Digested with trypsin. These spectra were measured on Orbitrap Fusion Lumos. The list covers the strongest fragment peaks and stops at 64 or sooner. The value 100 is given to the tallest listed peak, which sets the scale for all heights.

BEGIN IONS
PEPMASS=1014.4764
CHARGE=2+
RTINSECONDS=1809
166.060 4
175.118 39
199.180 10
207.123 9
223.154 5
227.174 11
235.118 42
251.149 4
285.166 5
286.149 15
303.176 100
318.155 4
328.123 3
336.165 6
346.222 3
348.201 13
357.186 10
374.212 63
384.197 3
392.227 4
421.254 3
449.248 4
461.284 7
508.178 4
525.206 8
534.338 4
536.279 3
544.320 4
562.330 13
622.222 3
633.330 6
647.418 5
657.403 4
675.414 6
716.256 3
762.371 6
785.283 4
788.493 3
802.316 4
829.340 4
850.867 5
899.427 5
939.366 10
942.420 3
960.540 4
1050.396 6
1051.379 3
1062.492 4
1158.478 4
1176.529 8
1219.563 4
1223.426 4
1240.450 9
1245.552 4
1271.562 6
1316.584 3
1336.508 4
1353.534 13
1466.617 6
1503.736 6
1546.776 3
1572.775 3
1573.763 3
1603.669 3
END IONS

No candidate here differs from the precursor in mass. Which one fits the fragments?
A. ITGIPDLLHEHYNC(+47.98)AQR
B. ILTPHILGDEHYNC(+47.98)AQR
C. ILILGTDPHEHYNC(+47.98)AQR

Chosen: B (ILTPHILGDEHYNC(+47.98)AQR). Matches (b and y ions) = 8 for A, 17 for B and 9 for C.

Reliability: 0.90
Peak annotations: 303.176 -> y2 | 374.212 -> y3 | 235.118 -> int. PH | 175.118 -> y1 | 286.149 -> y2-NH3 | 1353.534 -> y11 | 562.330 -> b5 | 348.201 -> int. PHI | 227.174 -> b2 | 939.366 -> y7 | 357.186 -> y3-NH3 | 199.180 -> a2 | 1240.450 -> y10 | 207.123 -> int. PH-CO | 525.206 -> y4 | 461.284 -> int. PHIL | 633.330 -> int. PHILGD | 675.414 -> b6 | 1050.396 -> y8-H2O | 336.165 -> int. TPH | 1466.617 -> y12 | 1503.736 -> b13 | 285.166 -> y2-H2O | 850.867 -> y14++ | 223.154 -> int. HI-CO | 647.418 -> a6 | 785.283 -> y6-NH3 | 251.149 -> int. HI | 802.316 -> y6 | 449.248 -> int. LTPH | 318.155 -> int. TPH-H2O | 1223.426 -> y10-NH3 | 657.403 -> b6-H2O | 960.540 -> b9 | 534.338 -> a5 | 544.320 -> b5-H2O | 508.178 -> y4-NH3 | 1336.508 -> y11-NH3 | 1051.379 -> y8-NH3 | 622.222 -> y5-NH3 | 421.254 -> int. HILG | 788.493 -> b7 | 1603.669 -> y13